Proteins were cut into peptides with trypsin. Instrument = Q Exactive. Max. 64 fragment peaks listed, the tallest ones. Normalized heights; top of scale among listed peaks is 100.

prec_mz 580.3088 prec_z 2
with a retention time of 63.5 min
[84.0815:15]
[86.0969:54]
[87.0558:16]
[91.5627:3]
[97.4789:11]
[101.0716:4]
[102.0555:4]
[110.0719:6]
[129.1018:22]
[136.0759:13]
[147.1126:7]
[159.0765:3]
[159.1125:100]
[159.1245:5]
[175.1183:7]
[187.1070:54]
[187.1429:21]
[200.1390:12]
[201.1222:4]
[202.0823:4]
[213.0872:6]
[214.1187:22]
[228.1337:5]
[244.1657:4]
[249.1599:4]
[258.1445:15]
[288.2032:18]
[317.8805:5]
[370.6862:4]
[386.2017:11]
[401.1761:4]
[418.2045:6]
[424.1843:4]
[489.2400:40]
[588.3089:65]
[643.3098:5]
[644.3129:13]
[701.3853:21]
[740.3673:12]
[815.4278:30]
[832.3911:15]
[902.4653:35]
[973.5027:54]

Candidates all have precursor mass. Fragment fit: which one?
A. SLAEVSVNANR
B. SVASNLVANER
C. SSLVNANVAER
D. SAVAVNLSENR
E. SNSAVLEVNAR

Answer: B (SVASNLVANER).

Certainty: very high
Ion assignments:
86.0969,imm L/I
87.0558,imm N
102.0555,imm E
159.0765,int AS
159.1125,a2
175.1183,y1
187.1070,b2
200.1390,int NL-CO
202.0823,int SN
228.1337,int NL
258.1445,b3
386.2017,int ASNL
401.1761,y3-NH3
418.2045,y3
489.2400,y4
588.3089,y5
701.3853,y6
815.4278,y7
902.4653,y8
973.5027,y9